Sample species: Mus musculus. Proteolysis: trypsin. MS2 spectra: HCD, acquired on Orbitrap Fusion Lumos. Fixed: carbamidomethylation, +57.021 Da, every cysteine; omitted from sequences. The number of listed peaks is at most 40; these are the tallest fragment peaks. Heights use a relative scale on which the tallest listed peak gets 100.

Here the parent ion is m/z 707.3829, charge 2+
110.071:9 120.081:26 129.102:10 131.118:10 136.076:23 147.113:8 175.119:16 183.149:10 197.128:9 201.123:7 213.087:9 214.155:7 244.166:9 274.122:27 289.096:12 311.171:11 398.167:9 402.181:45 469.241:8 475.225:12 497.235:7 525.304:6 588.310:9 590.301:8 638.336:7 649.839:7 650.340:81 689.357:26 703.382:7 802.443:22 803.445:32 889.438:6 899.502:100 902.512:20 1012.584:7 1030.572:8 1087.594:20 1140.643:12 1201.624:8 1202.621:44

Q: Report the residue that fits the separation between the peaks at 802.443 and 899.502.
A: Delta = 97.059; match: proline (P) (residue mass 97.053).

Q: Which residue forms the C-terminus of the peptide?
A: It is lysine (K).

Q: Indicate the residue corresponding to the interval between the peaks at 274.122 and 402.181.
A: The interval measures 128.059 and matches glutamine (Q), residue mass 128.059.

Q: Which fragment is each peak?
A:
| m/z | ion |
|---|---|
| 147.11 | y(1) |
| 244.17 | y(2) |
| 590.30 | y(6) |
| 703.38 | y(7) |
| 802.44 | y(8) |
| 899.50 | y(9) |
| 1012.58 | y(10) |
| 1140.64 | y(11) |
| 274.12 | b(2) |
| 402.18 | b(3) |
| 129.10 | y(1)-H2O |
| 525.30 | int(PVLGAS) |

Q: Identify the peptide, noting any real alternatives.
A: LCQIPVLGASMPK (prob. 0.99)